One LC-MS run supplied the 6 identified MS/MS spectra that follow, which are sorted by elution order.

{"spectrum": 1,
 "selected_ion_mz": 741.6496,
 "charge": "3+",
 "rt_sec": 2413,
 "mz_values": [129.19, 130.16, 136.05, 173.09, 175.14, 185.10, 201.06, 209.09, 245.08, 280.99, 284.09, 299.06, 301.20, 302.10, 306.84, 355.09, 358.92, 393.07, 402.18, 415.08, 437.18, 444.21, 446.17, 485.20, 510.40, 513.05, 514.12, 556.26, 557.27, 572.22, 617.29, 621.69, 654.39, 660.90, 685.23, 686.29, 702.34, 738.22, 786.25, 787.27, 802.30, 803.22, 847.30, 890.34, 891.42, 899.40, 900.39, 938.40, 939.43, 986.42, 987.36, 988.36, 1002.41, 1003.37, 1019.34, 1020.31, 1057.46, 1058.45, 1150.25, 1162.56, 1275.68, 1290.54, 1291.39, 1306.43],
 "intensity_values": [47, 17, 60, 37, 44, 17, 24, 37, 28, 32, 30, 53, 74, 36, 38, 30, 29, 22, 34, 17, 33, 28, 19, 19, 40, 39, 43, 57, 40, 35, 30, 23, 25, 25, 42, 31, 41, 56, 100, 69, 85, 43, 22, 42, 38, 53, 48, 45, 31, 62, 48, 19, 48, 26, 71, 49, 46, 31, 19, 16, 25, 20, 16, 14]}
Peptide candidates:
1. YHTSQTGDEM[Oxidation]ASLTEYMSR, probability 99%
Fragment matches: 136.05 immonium Y, 175.14 y1, 245.08 y2-NH3 or b4++, 301.20 b2, 393.07 y3, 402.18 b3, 446.17 b8++, 510.40 b9++, 556.26 y4, 617.29 b5, 685.23 y5, 786.25 y6, 890.34 b8, 899.40 y7, 986.42 y8, 987.36 y8 iso1, 1019.34 b9, 1020.31 b9 iso1, 1057.46 y9, 1058.45 y9 iso1, 1306.43 b12-H2O

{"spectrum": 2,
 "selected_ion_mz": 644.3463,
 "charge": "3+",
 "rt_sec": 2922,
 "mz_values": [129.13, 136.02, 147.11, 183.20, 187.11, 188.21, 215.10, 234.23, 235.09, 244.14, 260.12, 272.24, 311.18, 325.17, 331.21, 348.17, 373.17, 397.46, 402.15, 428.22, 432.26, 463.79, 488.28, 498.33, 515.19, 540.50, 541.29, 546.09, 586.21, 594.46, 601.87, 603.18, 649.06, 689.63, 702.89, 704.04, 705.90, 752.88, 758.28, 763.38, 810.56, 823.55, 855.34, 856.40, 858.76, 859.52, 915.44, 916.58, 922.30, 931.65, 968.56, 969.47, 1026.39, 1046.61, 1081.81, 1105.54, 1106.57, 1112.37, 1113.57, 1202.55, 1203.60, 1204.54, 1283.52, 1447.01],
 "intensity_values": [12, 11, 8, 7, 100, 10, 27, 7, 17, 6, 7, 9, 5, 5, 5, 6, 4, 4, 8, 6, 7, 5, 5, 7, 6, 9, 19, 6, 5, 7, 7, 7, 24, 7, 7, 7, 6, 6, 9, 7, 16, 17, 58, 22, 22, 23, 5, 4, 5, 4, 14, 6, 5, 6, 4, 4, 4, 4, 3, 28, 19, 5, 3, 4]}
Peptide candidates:
1. TLASENIPHLPPGGELASK, probability 99%
Fragment matches: 129.13 y1-H2O, 147.11 y1, 187.11 a2, 215.10 b2, 234.23 y2, 331.21 y7++, 373.17 b4, 428.22 y9++, 586.21 y6-H2O, 601.87 y12++, 758.28 y8, 823.55 y16++, 855.34 y9, 856.40 y9 iso1, 858.76 y17++, 915.44 y18++, 968.56 y10, 969.47 y10 iso1, 1105.54 y11, 1202.55 y12, 1203.60 y12 iso1

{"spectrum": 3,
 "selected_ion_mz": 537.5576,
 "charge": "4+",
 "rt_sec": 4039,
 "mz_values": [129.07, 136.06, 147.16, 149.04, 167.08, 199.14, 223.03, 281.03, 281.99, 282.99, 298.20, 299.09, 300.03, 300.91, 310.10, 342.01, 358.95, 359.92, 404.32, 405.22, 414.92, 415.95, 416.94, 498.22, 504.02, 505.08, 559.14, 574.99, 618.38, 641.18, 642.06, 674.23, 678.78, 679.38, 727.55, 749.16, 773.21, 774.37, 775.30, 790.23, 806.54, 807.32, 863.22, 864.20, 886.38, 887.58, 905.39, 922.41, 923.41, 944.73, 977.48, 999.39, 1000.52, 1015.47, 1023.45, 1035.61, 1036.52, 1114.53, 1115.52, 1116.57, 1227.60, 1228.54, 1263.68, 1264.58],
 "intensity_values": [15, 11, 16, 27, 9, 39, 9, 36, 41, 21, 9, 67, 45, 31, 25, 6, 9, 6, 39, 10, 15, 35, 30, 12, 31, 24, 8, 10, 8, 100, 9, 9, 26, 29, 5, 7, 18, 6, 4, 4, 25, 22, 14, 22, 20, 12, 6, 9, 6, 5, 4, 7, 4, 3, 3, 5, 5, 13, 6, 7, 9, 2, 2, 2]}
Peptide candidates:
1. ILVSRSEVDLLDIRVEYK, probability 99%
Fragment matches: 129.07 y1-H2O, 136.06 immonium Y, 147.16 y1, 199.14 a2, 298.20 a3, 310.10 y2, 404.32 y6++, 498.22 y12+++, 574.99 y9++, 641.18 y16+++, 678.78 y17+++, 727.55 b13++, 905.39 y7-NH3, 922.41 y7, 923.41 y7 iso1, 999.39 b9, 1000.52 b9 iso1, 1035.61 y8, 1263.68 y10

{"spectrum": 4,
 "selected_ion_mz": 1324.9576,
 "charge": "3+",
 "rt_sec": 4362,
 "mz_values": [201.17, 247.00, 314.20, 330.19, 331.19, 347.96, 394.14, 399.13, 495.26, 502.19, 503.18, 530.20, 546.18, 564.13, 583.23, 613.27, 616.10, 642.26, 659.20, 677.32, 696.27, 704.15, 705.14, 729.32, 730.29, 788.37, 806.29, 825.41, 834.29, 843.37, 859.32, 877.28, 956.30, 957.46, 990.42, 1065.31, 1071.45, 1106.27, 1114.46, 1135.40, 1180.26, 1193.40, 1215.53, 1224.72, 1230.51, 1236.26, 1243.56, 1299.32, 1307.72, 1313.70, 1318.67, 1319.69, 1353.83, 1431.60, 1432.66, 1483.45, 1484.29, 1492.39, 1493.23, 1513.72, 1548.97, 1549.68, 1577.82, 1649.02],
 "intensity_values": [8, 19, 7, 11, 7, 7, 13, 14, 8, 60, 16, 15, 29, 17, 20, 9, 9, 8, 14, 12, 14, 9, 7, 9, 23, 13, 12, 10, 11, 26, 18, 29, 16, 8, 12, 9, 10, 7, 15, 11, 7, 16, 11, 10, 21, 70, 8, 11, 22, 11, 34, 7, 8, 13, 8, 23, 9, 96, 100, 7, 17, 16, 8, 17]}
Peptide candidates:
1. EAFSEIEAIPVEEQIETTETTEATEEEHAKVPEEK, probability 90%
Fragment matches: 201.17 b2, 347.96 b3, 502.19 y4, 503.18 y4 iso1, 546.18 b5-H2O, 564.13 b5, 583.23 y5-H2O, 659.20 b6-H2O, 677.32 b6, 729.32 y6, 788.37 b7-H2O, 806.29 b7, 859.32 b8-H2O, 877.28 b8, 990.42 b9, 1135.40 y20-H2O++, 1180.26 y31+++, 1318.67 parent-H2O+++, 1492.39 y26++, 1548.97 y27++, 1649.02 y29++

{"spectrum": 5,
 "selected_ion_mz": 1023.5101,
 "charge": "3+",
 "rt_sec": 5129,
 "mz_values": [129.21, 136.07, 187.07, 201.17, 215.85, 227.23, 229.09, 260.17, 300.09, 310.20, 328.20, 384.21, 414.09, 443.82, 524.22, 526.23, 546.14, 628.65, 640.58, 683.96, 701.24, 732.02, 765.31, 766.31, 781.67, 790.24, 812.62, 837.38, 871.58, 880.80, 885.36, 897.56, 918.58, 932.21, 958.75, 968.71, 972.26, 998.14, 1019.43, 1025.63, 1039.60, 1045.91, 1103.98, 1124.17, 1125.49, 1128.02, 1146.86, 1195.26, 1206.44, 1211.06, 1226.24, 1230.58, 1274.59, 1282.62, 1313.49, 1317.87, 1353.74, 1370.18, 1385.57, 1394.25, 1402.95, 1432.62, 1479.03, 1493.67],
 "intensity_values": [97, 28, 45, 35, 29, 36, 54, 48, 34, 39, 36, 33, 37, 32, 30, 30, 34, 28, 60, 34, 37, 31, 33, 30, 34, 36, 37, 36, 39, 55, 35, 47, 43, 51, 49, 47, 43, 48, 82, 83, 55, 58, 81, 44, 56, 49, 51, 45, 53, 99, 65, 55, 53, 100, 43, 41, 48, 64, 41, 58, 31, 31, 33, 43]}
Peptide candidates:
1. LGKDFSTLESQFQDAQELLQEETRQK, probability 90%
Fragment matches: 414.09 b4, 524.22 y13-H2O+++, 790.24 y6, 918.58 y7, 932.21 y15++, 1019.43 b18++, 1039.60 y17++, 1103.98 y18++, 1206.44 b11, 1211.06 y20++, 1353.74 b12, 1385.57 y23++

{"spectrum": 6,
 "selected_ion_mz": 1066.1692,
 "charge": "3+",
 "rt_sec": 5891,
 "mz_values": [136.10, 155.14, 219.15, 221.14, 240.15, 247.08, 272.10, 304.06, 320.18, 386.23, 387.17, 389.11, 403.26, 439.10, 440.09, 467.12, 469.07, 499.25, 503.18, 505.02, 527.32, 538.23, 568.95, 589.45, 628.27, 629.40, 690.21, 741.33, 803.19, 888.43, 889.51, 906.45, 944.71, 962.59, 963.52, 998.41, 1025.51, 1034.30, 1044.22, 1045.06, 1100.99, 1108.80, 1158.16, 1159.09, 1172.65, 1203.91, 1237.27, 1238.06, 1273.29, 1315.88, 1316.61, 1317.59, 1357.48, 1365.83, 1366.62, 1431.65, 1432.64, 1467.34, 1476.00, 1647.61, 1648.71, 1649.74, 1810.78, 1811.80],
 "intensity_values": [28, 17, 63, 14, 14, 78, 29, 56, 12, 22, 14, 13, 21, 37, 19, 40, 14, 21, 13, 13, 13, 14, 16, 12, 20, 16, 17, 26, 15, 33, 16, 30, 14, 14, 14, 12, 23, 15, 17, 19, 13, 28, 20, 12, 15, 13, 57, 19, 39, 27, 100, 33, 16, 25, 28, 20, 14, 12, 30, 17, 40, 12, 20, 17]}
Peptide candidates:
1. M[Oxidation]VGYVSAGTVEYLYSEDGSFHFLELNPR, probability 99%
Fragment matches: 136.10 immonium Y, 219.15 a2, 247.08 b2, 272.10 y2, 304.06 b3, 386.23 y3, 439.10 a4, 467.12 b4, 499.25 y4, 538.23 a5, 628.27 y5, 741.33 y6, 888.43 y7, 889.51 y7 iso1, 962.59 y16++, 1025.51 y8, 1044.22 y17++, 1108.80 y18++, 1158.16 y19++, 1172.65 y9, 1237.27 y21++, 1315.88 y23++, 1316.61 y11, 1317.59 y11 iso1, 1365.83 y24++, 1431.65 y12, 1432.64 y12 iso1, 1476.00 y26++, 1647.61 y14, 1810.78 y15, 1811.80 y15 iso1

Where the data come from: Sample source (organism): Xenopus laevis. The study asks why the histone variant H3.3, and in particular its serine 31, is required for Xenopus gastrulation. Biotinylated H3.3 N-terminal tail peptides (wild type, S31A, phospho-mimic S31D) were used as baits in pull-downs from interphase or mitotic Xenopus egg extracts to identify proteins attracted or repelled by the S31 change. Proteins were cut into peptides with trypsin. Spectra were recorded on Orbitrap Fusion using HCD fragmentation. MS2 resolution: low (0.5 m/z tolerance).